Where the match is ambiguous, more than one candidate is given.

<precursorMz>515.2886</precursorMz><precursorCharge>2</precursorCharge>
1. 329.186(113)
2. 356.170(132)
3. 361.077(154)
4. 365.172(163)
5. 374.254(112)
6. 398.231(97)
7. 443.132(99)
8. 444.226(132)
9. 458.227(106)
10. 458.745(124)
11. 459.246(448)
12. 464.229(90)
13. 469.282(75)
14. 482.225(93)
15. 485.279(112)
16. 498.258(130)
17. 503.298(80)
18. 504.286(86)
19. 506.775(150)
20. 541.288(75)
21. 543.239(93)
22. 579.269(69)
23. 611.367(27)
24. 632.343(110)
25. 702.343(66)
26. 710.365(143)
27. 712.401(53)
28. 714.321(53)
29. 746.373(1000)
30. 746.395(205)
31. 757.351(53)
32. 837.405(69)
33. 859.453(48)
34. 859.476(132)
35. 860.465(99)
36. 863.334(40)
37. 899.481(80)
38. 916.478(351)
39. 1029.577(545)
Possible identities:
1) IGLNEEAKR, probability 0.50
2) LGLNEEAKR, probability 0.50
Leucine and isoleucine cannot be told apart here.
Neutral mass: 1028.563 Da
Annotation, assuming the first: {"746.37": "y6+", "916.48": "y8+", "506.78": "precursor-NH3++", "458.75": "y8++", "374.25": "y3+", "485.28": "y4-H2O+", "632.34": "y5+", "458.23": "int(EEAK)", "503.30": "y4+", "859.45": "y7+"}

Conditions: The analysed material came from Caulobacter vibrioides NA1000. The sample: strain: NA1000; material: whole cells. Protein digestion was performed with trypsin. Recorded on timsTOF Pro.